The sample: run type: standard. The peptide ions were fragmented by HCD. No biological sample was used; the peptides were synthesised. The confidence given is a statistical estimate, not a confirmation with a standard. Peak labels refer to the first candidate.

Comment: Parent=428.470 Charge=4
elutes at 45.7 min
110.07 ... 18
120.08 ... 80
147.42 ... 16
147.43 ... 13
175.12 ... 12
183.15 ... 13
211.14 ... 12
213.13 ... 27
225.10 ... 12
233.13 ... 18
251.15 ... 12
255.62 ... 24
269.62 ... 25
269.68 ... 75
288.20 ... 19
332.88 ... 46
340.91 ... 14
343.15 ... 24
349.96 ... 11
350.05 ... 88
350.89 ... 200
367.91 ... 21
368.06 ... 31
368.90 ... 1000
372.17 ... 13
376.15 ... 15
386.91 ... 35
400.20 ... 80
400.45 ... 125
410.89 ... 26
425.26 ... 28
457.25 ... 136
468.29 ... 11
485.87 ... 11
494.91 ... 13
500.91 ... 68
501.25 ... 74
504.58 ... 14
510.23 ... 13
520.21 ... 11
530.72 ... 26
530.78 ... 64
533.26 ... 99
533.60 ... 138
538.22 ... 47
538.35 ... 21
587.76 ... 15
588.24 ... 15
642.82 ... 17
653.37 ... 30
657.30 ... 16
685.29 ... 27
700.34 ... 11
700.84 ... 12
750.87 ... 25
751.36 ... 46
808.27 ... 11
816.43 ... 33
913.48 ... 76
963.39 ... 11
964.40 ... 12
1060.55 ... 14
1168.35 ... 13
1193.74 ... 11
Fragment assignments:
ion	m/z
y1	175.12
y2	288.20
y3	425.26
y3++	213.13
y4	538.35
y4++	269.68
y5	653.37
y6	816.43
y7	913.48
y7++	457.25
y8	1060.55
y8++	530.78
y10++	642.82
y11++	700.34
y12++	750.87
y12+++	500.91
y13+++	533.26
y13++++	400.20
b2	211.14
a2	183.15
internal-SHF	372.17
internal-PYD	376.15
internal-PTDSH	538.22
internal-PTDSHF	685.29
imm H	110.07
imm F	120.08
y13++++ iso1	400.45
y12+++ iso1	501.25
y13+++ iso1	533.60
y11++ iso1	700.84
Match: LPTDSHFPYDLHLR
Confidence: very high
Chemical formula: C79H115N21O22
Monoisotopic mass: 1709.8526 Da
Matched intensity: 43%
Precursor neutral mass: 1709.851 Da
Order not fixed by the main ion series: S5-H6